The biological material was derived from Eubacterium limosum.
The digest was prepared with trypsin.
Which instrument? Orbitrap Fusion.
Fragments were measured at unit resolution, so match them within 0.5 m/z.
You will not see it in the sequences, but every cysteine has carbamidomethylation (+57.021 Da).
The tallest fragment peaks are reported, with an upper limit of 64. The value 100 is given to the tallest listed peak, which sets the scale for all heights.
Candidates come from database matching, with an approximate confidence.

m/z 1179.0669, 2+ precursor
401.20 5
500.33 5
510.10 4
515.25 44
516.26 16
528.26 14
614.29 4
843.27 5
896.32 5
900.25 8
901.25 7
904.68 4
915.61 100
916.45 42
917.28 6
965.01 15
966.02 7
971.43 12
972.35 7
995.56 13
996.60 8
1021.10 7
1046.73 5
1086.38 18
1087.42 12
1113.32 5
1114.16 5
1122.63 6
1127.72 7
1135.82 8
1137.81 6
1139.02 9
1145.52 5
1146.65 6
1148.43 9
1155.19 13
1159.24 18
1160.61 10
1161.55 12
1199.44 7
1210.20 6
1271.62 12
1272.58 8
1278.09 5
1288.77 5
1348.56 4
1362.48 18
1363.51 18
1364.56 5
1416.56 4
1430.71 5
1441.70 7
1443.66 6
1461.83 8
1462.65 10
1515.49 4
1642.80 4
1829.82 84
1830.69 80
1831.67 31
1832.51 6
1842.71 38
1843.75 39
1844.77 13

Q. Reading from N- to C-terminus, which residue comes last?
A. Arginine, symbol R.

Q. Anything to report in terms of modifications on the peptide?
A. No.

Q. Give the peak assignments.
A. 515.25 y5 | 614.29 y6 | 843.27 y8 | 900.25 y9 | 971.43 y10 | 1086.38 y11 | 1199.44 y12 | 1362.48 y13 | 1829.82 y18 | 915.61 y18 2+ | 965.01 y19 2+ | 528.26 b5 | 896.32 b9 | 995.56 b10 | 1271.62 b12 | 1842.71 b18 | 1443.66 y14-H2O | 510.10 b5-H2O | 500.33 a5 | 516.26 y5 iso1 | 972.35 y10 iso1 | 996.60 b10 iso1 | 1087.42 y11 iso1 | 1272.58 b12 iso1 | 1363.51 y13 iso1 | 1830.69 y18 iso1 | 1843.75 b18 iso1

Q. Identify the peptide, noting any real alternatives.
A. AEDLVPGDVVYLDAGDNVPADGR
Match confidence: 99%

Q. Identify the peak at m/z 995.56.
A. m/z 995.56: b10, the first 10 residues (AEDLVPGDVV), charge 1+.